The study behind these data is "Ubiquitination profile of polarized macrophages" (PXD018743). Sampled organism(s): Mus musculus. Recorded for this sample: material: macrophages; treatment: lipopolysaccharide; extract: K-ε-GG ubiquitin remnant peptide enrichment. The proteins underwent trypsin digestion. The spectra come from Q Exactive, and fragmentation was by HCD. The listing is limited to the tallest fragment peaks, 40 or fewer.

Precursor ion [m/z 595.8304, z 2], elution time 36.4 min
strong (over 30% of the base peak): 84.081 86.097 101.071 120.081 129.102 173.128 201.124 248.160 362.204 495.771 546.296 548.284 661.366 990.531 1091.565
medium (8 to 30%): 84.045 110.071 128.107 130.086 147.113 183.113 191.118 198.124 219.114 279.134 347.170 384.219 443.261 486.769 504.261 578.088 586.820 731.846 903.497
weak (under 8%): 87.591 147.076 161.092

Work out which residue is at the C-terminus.
Lysine, written K.

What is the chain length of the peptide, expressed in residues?
9 amino acid residues.

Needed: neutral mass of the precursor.
The m/z less the proton mass (1.00728), all multiplied by 2, is 1189.646 Da.

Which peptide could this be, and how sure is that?
VTSK(+114.04)LWNTK 0.99

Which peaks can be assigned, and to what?
147.113	y1 +K
248.160	y2 +T
362.204	y3 +N
548.284	y4 +W
661.366	y5 +L
903.497	y6 +K(+114.04)
990.531	y7 +S
495.771	y7^2
546.296	y8^2 +T
201.124	b2 +VT
129.102	y1-18
130.086	y1-17
486.769	y7-18^2
183.113	b2-18
173.128	a2
586.820	precursor-18^2
443.261	int(SK(+114.04)L)
84.081	imm(K-17)
86.097	imm(L/I)